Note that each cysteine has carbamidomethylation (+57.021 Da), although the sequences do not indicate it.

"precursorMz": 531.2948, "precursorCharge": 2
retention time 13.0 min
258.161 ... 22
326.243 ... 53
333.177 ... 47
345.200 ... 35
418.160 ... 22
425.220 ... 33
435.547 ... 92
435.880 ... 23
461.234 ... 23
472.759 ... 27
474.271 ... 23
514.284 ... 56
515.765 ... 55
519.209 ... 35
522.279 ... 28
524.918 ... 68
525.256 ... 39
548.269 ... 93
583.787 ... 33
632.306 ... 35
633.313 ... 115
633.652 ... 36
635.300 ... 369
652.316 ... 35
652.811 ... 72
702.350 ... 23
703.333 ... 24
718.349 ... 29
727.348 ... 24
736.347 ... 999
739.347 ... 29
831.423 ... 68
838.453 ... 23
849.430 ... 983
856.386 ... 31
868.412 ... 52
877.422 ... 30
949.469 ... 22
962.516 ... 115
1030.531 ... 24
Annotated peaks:
736.347: y7
849.430: y8
635.300: y6
962.516: y9
548.269: y5
831.423: y8-H2O
326.243: b3
333.177: y3
425.220: y8(2+)
472.759: y9-H2O(2+)
461.234: y4
418.160: int. SSQD
Possible identities:
1) VLITSSQDAK [secure, 99%]
Modified residues: none | Elemental formula: C45H80N12O17 | Monoisotopic mass: 1060.5764 Da | Matched intensity: 72% | Backbone bonds with an ion: 7 of 9 | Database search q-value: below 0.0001

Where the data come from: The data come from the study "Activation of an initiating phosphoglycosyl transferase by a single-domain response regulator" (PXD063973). The sample under study is from Myxococcus xanthus DK 1622. Sample details: strain: DK1622 background; material: cells. Digestion protease: trypsin. Run on Orbitrap Exploris 480, fragmented with HCD.